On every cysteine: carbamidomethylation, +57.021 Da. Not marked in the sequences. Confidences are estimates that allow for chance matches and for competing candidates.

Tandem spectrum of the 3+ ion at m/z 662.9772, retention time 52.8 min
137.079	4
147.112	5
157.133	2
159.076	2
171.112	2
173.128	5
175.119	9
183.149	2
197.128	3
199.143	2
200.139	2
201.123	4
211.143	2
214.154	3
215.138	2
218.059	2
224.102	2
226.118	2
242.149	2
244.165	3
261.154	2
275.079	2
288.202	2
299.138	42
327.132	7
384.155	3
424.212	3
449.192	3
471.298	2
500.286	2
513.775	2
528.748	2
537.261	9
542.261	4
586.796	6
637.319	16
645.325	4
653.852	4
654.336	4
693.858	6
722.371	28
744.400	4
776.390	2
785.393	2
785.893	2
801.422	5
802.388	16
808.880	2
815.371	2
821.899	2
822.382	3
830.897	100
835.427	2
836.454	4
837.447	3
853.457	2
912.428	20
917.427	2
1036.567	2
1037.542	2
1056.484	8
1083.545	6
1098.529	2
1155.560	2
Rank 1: YYGCGLTVPERLENCR
Match probability: 0.99
Modified residues: only the fixed ones; Calculated monoisotopic mass: 1985.9088 Da; Backbone bonds with an ion: 11 of 15; Observed mass: 1985.910 Da; Stretches of unproven order: P9-E10, R11-E13, N14-C15
Matched peaks: 830.897 y14²⁺ | 299.138 a2 | 722.371 y12²⁺ | 912.428 y15²⁺ | 637.319 y10²⁺ | 802.388 y13²⁺ | 175.119 y1 | 537.261 y8²⁺ | 1056.484 y8-NH3 | 327.132 b2 | 586.796 y9²⁺ | 693.858 y11²⁺ | 173.128 internal-TV-CO | 201.123 internal-TV | 384.155 b3 | 449.192 y3 | 424.212 y6²⁺ | 822.382 y14-NH3²⁺ | 197.128 internal-VP | 821.899 y14-H2O²⁺ | 171.112 internal-GL | 275.079 internal-NC | 215.138 internal-LT | 528.748 y8-NH3²⁺ | 218.059 internal-GC | 1155.560 y9-NH3

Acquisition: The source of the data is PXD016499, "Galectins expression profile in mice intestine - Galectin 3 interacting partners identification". Organism: Mus musculus. The sample: strain: C57BL/6; material: jejunum enterocytes. Cleaved with trypsin. The method of fragmentation was HCD.